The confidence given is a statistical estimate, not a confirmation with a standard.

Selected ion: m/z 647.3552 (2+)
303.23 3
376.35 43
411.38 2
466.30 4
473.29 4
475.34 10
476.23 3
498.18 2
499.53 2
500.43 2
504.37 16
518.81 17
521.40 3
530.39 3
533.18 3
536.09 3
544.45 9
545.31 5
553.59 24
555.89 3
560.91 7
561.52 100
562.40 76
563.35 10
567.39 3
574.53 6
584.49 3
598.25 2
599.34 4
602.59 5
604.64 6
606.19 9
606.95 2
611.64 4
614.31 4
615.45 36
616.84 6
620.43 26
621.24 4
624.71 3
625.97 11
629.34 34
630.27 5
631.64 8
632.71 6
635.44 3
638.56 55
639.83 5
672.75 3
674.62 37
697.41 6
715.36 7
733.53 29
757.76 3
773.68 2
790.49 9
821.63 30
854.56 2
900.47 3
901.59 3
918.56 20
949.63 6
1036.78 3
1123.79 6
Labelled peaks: {"376.35": "y1", "411.38": "y5^2", "473.29": "b5", "475.34": "y6^2", "504.37": "y2", "518.81": "y7^2", "544.45": "y3-17", "553.59": "y8-18^2", "561.52": "y3", "620.43": "b6", "621.24": "b6+i", "638.56": "p-18^2", "674.62": "y4", "733.53": "b7", "790.49": "b8", "821.63": "y5", "900.47": "b9-18", "901.59": "b9-17", "918.56": "b9", "949.63": "y6", "1036.78": "y7", "1123.79": "y8"}
First choice: AVSSQM[+15.9949]IGQK[+229.1629]
Assignment confidence: secure, 99%
Competing matches: n/a
Elemental formula: C51[13C]4H97N14[15N]O18S | Monoisotopic mass: 1292.6961 Da | Precursor mass error: -0.2 ppm | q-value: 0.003

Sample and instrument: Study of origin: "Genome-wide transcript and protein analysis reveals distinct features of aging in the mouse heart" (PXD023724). Source organism: Mus musculus. Cross-sectional aging study of hearts from genetically diverse Diversity Outbred mice at 6, 12 and 18 months of age, combining transcriptome and TMT proteome data to find age-related changes and genetic loci modulating them. Ten mice of mixed age and sex were labelled per TMT 10-plex batch, and each batch was fractionated. The peptides result from digestion with trypsin. These are CID spectra acquired on Orbitrap Fusion. The fragment scans are low resolution (about ±0.5 m/z).